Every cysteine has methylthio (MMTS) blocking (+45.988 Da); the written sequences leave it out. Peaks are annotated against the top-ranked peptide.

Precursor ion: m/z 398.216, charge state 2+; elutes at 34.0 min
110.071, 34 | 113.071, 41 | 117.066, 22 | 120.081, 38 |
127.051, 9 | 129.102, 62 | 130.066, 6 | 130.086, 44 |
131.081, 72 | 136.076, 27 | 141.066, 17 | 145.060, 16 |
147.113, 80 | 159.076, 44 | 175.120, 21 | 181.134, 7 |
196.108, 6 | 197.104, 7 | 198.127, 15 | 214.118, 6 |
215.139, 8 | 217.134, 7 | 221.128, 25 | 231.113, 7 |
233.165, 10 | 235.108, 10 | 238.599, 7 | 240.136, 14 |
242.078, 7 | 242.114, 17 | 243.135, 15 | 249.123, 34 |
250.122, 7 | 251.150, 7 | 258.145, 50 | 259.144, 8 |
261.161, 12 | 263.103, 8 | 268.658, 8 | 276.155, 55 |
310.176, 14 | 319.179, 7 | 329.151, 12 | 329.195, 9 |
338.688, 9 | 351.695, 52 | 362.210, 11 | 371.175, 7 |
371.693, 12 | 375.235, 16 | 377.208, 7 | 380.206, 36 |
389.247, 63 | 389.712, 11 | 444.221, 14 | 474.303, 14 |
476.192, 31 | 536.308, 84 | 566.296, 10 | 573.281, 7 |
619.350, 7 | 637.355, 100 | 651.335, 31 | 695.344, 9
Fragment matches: 147.113: y1 +K | 276.155: y2 +E | 536.308: y4 +FL | 268.658: y4++ | 637.355: y5 +T | 319.179: y5++ | 159.076: b2 +GT | 129.102: y1-H2O | 130.086: y1-NH3 | 258.145: y2-H2O | 619.350: y5-H2O | 310.176: y5-H2O++ | 141.066: b2-H2O | 242.114: b3-H2O | 131.081: a2 | 215.139: internal-LE-CO | 221.128: internal-TF-CO | 231.113: internal-TF-H2O | 233.165: internal-FL-CO | 243.135: internal-LE | 249.123: internal-TF | 261.161: internal-FL | 362.210: internal-TFL | 120.081: immonium F
Peptide call: GTTFLEK
How sure: high, 98%
Explained intensity: 56%
Protein match: Torsin-1A-interacting protein 1 (Tor1aip1, Q5PQX1)

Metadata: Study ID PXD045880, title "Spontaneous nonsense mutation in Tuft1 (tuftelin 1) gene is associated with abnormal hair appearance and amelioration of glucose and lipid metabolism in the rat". Sample species: Rattus norvegicus. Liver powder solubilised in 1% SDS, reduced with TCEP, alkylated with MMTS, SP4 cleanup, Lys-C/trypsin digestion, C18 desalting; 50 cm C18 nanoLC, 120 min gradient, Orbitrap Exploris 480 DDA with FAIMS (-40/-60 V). Conditions of this sample: strain: BXH6 recombinant inbred; material: liver; genotype: Tuft1 nonsense mutant. The protease used was trypsin. Tandem mass spectra were obtained on Orbitrap Exploris 480 by means of HCD fragmentation.